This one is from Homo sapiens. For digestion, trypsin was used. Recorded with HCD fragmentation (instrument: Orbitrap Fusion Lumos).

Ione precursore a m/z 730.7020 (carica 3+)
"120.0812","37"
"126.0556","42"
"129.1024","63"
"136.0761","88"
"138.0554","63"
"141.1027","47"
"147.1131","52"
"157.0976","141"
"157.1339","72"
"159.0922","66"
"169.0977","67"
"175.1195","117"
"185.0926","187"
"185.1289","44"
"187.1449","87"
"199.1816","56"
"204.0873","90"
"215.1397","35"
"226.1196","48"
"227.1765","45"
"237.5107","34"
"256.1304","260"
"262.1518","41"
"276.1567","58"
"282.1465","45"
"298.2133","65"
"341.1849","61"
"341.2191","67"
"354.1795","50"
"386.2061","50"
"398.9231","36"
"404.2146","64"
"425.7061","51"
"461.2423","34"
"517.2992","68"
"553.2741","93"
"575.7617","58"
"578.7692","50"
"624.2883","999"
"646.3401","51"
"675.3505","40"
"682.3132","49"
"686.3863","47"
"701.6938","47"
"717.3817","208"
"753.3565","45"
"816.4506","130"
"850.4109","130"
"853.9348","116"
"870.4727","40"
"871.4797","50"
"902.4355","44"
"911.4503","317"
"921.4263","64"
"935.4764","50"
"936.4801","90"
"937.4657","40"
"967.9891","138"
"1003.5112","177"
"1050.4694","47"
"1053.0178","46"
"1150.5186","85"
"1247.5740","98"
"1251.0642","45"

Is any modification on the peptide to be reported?
Nope.

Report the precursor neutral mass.
It comes to 2189.084 Da, via (m/z − 1.00728) × 3.

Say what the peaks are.
147.11 y1 +K | 276.16 y2 +E | 404.21 y3 +Q | 517.30 y4 +L | 646.34 y5 +E | 717.38 y6 +A | 816.45 y7 +V | 853.93 y16++ | 911.45 y17++ +D | 967.99 y18++ +I | 1003.51 y19++ +A | 701.69 y20+++ +P | 185.09 b2 +SP | 256.13 b3 +A | 129.10 y1-H2O | 386.21 y3-H2O | 902.44 y17-H2O++ | 578.77 b12-H2O++ | 157.10 a2

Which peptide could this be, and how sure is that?
SPAIDSTRGDSSSLVAELQEK
Confidence: very high, 99%
Alternative assignments: none close